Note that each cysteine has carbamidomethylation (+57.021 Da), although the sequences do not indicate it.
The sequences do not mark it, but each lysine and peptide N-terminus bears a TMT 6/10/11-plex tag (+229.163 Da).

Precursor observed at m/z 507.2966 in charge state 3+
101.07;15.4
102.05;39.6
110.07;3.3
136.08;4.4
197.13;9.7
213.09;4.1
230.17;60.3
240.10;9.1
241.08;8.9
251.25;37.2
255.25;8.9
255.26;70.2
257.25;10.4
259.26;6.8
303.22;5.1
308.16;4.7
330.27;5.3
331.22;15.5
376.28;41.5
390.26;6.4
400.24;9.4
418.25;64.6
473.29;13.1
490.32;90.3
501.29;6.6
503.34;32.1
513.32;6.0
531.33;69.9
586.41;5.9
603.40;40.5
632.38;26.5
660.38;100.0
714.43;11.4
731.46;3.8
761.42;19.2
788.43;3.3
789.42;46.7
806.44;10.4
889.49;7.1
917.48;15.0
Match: TSLEEQLNK, probability 99%
Modified residues: only the fixed ones | Elemental formula: C60[13C]8H116N14[15N]2O22 | Calculated monoisotopic mass: 1518.8659 Da | Precursor mass error: +1.3 ppm | Cleavages seen: 8 of 8 | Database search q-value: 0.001 | Source protein: Actinin alpha (MGAL_10B074205, A0A8B6H3U1) | Order taken from the database: none
Fragment ions:
101.07;15.4 [Q immonium]
102.05;39.6 [E immonium]
110.07;3.3 [?]
136.08;4.4 [?]
197.13;9.7 [?]
213.09;4.1 [?]
230.17;60.3 [cleaved tag]
240.10;9.1 [?]
241.08;8.9 [?]
251.25;37.2 [?]
255.25;8.9 [?]
255.26;70.2 [?]
257.25;10.4 [?]
259.26;6.8 [?]
303.22;5.1 [a1]
308.16;4.7 [?]
330.27;5.3 [?]
331.22;15.5 [b1]
376.28;41.5 [y1]
390.26;6.4 [a2]
400.24;9.4 [b2-18]
418.25;64.6 [b2]
473.29;13.1 [y2-17]
490.32;90.3 [y2]
501.29;6.6 [precursor-18^3+]
503.34;32.1 [a3]
513.32;6.0 [b3-18]
531.33;69.9 [b3]
586.41;5.9 [?]
603.40;40.5 [y3]
632.38;26.5 [a4]
660.38;100.0 [b4]
714.43;11.4 [y4-17]
731.46;3.8 [y4]
761.42;19.2 [a5]
788.43;3.3 [?]
789.42;46.7 [b5]
806.44;10.4 [?]
889.49;7.1 [a6]
917.48;15.0 [b6]

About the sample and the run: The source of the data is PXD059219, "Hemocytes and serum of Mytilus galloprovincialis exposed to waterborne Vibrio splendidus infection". The material is from Mytilus galloprovincialis. The sample: run type: fraction series; material: hemocytes; tmt mix: 5 control and 5 Vibrio splendidus infected pools; fraction: high pH fraction 4. The digesting enzyme was trypsin. Instrument: LTQ Orbitrap Elite.